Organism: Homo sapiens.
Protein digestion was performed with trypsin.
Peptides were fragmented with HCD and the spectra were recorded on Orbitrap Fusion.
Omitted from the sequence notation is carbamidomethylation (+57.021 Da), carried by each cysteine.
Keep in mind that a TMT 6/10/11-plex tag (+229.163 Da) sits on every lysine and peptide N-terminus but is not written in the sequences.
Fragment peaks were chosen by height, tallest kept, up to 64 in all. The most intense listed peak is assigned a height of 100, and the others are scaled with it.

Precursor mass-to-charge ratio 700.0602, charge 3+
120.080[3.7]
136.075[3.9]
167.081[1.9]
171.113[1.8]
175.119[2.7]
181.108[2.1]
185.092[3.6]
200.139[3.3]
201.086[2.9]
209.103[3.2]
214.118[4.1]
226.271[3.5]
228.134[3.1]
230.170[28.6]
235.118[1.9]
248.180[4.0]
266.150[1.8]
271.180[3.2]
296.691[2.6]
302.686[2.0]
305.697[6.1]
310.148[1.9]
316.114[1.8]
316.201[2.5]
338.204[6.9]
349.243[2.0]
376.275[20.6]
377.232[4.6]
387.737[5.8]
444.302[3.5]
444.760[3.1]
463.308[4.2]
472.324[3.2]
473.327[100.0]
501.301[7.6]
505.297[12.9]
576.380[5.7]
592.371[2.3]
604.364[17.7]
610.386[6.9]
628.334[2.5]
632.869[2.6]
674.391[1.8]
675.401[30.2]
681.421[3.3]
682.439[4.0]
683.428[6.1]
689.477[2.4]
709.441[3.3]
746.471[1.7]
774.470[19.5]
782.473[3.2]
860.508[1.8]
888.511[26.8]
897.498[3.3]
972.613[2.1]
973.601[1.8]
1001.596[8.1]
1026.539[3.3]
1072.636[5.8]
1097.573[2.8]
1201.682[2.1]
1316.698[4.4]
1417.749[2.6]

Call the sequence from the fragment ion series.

From precursor m/z 700.0602 and charge 3+, the neutral mass comes to 2097.159 Da.

Take water plus a proton (19.018) as the start and read the y series from the C-terminus:
y1 376.275: +357.257 = K(+229.16)
y2 473.327: +97.052 = P
y3 610.386: +137.059 = H
y4 681.421: +71.035 = A
y5 782.473: +101.052 = T
y6 897.498: +115.025 = D
y7 1026.539: +129.041 = E
y8 1097.573: +71.034 = A
From the last y ion up to MH+: 1000.59 = an unassigned stretch

b series, read from the N-terminus, starting from a proton (1.007):
b2 505.297: +504.290 = a gap (could be F + Q, after taking off the terminal +229.16, in either order)
b3 604.364: +99.067 = V
b4 675.401: +71.037 = A
b5 774.470: +99.069 = V
b6 888.511: +114.041 = N
b7 1001.596: +113.085 = L/I
b8 1072.636: +71.040 = A
b9 1201.682: +129.046 = E
b10 1316.698: +115.016 = D
b11 1417.749: +101.051 = T

Partial sequence: [504.290]VAVNLAEDTAHPK. Leu and Ile weigh the same, so both are written L.

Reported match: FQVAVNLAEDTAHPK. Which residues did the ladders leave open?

[+229.1629]-FQ weighs 504.290, for the gap of 504.290.
The whole peptide comes to 2097.162 Da, against 2097.159 measured.

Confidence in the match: very strong
Assignments: 120.080 = imm F; 171.113 = int(VA); 181.108 = int(AH-CO); 200.139 = int(QV-CO); 201.086 = int(AE); 209.103 = int(AH); 214.118 = int(VN); 228.134 = int(QV); 230.170 = cleaved tag; 235.118 = int(HP); 305.697 = y3 2+; 310.148 = int(TAH); 316.114 = int(AED); 349.243 = a1; 376.275 = y1; 473.327 = y2; 505.297 = b2; 592.371 = y3-H2O; 604.364 = b3; 610.386 = y3; 675.401 = b4; 681.421 = y4; 746.471 = a5; 774.470 = b5; 782.473 = y5; 888.511 = b6; 897.498 = y6; 973.601 = a7; 1001.596 = b7; 1026.539 = y7; 1072.636 = b8; 1097.573 = y8; 1201.682 = b9; 1316.698 = b10; 1417.749 = b11